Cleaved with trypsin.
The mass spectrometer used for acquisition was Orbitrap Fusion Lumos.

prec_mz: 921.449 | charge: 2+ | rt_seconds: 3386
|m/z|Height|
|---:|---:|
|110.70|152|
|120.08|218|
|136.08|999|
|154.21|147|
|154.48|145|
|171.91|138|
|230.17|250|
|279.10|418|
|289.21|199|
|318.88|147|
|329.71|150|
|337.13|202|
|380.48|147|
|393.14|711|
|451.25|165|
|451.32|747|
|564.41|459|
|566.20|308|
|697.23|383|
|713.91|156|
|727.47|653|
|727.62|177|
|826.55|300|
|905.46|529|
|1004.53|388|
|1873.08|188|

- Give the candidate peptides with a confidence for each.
  [+42.0106]-MYDNMSTMVYIK[+304.2071] (confidence 99%)

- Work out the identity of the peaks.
  136.08,immonium Y
279.10,YD internal
337.13,b2
393.14,YDN internal
451.32,y1
564.41,y2
566.20,b4
697.23,b5
727.47,y3
826.55,y4

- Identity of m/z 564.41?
  The ion observed at m/z 564.41 is y2. It represents the last 2 residues (IK), charge 1+.

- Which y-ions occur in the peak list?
  y1, y2, y3 and y4.